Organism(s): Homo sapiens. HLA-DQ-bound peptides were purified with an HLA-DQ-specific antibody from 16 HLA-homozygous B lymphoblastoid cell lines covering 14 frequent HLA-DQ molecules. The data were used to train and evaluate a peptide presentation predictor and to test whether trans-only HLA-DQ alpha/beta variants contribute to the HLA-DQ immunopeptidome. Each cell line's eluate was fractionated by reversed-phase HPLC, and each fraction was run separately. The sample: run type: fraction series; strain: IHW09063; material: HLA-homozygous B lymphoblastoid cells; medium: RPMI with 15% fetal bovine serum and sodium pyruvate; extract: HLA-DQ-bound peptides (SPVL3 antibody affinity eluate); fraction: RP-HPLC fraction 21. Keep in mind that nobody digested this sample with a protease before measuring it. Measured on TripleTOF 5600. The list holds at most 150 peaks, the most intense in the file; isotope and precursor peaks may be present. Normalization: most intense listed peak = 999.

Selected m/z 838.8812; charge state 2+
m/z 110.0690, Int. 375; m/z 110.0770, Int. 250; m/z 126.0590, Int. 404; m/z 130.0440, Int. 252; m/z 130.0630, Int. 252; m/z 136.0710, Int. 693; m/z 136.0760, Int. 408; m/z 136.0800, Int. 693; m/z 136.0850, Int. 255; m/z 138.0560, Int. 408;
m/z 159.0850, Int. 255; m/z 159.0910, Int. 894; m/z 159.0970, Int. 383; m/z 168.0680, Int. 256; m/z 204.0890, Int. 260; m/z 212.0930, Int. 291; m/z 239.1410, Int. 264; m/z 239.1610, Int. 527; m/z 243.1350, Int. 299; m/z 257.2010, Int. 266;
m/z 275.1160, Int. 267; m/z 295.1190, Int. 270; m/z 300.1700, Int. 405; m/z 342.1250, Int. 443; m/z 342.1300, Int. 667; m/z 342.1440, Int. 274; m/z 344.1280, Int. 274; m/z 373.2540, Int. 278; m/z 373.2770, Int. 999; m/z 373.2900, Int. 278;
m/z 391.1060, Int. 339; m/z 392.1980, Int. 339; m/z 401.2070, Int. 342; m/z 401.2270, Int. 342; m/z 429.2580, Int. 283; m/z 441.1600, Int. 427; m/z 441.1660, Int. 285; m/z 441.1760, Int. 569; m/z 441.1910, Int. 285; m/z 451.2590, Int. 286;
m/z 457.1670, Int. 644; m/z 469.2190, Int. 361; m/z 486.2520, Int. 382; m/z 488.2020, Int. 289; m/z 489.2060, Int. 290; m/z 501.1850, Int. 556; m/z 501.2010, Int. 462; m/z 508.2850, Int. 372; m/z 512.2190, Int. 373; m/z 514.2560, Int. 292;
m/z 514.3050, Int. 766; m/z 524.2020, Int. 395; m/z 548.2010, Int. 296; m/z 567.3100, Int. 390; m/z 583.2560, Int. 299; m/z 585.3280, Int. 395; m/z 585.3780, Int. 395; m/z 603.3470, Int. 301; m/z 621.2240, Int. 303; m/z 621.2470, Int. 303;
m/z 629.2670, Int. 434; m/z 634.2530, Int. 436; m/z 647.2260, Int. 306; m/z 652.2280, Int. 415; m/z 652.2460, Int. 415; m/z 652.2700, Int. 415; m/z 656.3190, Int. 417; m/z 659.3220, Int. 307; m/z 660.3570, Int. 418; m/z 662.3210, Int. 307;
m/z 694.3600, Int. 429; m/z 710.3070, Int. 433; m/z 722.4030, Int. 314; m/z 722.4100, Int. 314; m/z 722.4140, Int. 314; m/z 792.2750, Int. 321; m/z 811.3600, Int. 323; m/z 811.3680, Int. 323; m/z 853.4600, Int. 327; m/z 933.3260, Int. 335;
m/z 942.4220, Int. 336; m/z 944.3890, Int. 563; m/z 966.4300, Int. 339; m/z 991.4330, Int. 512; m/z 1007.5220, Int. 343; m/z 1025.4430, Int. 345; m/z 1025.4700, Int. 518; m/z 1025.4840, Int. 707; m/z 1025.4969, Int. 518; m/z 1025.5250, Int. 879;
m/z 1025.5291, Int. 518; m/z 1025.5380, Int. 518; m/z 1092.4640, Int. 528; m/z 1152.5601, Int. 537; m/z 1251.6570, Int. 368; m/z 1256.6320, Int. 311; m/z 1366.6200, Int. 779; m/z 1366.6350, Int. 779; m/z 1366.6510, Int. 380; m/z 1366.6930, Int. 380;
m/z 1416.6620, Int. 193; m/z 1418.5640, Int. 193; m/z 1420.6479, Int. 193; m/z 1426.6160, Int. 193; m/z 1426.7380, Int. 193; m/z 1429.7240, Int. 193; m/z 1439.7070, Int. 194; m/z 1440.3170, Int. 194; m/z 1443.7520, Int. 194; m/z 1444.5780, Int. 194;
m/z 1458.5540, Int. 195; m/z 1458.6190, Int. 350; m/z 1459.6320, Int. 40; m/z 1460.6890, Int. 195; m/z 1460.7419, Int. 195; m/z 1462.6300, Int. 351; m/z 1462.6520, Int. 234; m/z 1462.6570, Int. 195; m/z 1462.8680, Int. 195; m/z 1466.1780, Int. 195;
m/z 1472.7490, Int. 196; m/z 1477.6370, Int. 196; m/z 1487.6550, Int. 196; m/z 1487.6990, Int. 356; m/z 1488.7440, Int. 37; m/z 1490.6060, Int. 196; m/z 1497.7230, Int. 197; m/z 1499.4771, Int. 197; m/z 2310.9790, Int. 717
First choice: TIWLAHSTDPEDYE [confident, 99%]
Modifications: none
Share of listed intensity explained: 15%
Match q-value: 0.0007
Source protein: Sortilin (SORT1, Q99523)
Stretches of unproven order: T1-I2, S7-D9, P10-D12, Y13-E14
Explained peaks: 652.2460 is y(5), 1462.6300 is y(12), 401.2270 is b(3), 514.3050 is b(4), 585.3280 is b(5), 722.4030 is b(6), 1025.4969 is b(9), 1366.6200 is b(12), 634.2530 is y(5)-H2O, 1444.5780 is y(12)-H2O, 567.3100 is b(5)-H2O, 1007.5220 is b(9)-H2O, 110.0690 is H immonium, 136.0760 is Y immonium, 159.0910 is W immonium